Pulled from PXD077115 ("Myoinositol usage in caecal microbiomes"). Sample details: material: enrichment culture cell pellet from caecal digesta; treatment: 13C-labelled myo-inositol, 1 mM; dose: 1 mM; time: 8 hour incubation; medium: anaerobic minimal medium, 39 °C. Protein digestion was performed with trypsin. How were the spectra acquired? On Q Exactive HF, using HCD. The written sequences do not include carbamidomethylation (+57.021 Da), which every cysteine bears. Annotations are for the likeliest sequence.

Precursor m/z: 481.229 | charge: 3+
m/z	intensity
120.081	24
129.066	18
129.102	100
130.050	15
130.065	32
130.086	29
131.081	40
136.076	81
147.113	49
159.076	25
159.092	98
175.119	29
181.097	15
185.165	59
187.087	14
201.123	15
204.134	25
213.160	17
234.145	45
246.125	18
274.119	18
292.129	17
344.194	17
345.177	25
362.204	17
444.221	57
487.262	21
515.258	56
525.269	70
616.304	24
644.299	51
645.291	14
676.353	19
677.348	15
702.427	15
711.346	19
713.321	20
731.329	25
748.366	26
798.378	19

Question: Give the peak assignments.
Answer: {"y1-18": 129.10, "y1-17": 130.09, "imm. Y": 136.08, "y1": 147.11, "imm. W": 159.09, "y2": 234.15, "int SW-28": 246.13, "int SW": 274.12, "int YQ": 292.13, "y3-18": 344.19, "y3-17": 345.18, "y3": 362.20, "b4": 444.22, "a5": 487.26, "b5": 515.26, "y4": 525.27, "a6": 616.30, "b6": 644.30, "y5": 711.35, "b7-18": 713.32, "b7": 731.33, "y6": 798.38}

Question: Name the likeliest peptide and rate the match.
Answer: SRAEAESWYQSK
Reliability: very high, 99%

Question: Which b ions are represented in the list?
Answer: b4, b5, b6 and b7.

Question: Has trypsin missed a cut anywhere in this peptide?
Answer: After R2; 1 in total.

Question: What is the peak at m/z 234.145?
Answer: The peak at m/z 234.145 is the ion y2, which here means the last 2 residues (SK), charge 1+.